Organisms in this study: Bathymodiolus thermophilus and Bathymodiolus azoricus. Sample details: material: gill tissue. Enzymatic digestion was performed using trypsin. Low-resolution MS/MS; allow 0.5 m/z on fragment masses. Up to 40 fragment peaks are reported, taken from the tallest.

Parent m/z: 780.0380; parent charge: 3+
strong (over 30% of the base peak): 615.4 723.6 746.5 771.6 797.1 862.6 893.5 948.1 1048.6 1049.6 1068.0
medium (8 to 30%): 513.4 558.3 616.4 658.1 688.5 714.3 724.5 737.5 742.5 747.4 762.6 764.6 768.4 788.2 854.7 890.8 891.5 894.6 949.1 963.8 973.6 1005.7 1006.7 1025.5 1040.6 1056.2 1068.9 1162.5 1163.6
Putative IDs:
#1 AGLSDPNRPDGSFMFMGPTGVGK (0.90)
Modified residues: none
Molecular formula: C101H156N28O32S2
Bond coverage: 9 of 22
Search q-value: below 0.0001
Precursor neutral mass: 2337.092 Da
Order not shown by the fragments: A1-G2, L3-S4, P6-R8, P9-M14, P18-V21, G22-K23
Assigned peaks:
y6 558.3
y7 615.4
y7 isotope 616.4
b14++ 723.6
y21+++ 737.5
y8 746.5
y8 isotope 747.4
y15++ 764.6
b15++ 797.1
b16++ 862.6
y9 893.5
y9 isotope 894.6
y18++ 948.1
y19++ 1005.7
b21++ 1068.0